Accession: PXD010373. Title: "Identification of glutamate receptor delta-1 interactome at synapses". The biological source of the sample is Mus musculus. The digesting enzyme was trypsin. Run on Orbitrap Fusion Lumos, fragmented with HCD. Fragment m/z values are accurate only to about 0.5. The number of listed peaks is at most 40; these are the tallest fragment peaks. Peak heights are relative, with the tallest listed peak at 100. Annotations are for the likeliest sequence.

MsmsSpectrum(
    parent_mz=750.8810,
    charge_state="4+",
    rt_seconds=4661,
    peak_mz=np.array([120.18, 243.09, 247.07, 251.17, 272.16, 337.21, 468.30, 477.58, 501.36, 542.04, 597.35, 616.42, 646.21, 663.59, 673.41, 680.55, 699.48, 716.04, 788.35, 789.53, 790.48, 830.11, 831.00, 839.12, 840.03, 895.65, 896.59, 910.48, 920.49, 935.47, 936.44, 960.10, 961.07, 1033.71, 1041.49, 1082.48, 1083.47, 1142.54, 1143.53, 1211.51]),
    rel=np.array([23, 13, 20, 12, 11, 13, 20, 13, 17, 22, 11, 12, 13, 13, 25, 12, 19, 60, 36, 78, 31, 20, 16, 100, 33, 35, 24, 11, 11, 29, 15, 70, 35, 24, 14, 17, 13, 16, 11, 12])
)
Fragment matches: 501.36 is y4 | 251.17 is y4^2 | 673.41 is y6 | 337.21 is y6^2 | 788.35 is y7 | 935.47 is y8 | 468.30 is y8^2 | 1082.48 is y9 | 1211.51 is y10 | 910.48 is y23^3 | 272.16 is b2 | 680.55 is b11^2 | 716.04 is b12^2 | 477.58 is b12^3 | 789.53 is b13^2 | 839.12 is b14^2 | 895.65 is b15^2 | 960.10 is b16^2 | 1033.71 is b17^2 | 542.04 is y9^2 or y14-18^3 | 597.35 is b15^3 or y10-18^2 | 616.42 is y5 or b10^2 | 120.18 is immonium F | 936.44 is y8 iso1 | 1083.47 is y9 iso1
Suggested sequence: RDPQELLHNQQAFVIEFFDGDTPRK
ID confidence: 0.99
Mods: none | Molecular formula: C134H202N38O41 | Calculated mass: 2999.4890 Da | Precursor mass error: +2.0 ppm | Source protein: Centrosomal protein of 170 kDa protein B (Cep170b, Q80U49) | Position in protein: 392-416 | Observed mass: 2999.495 Da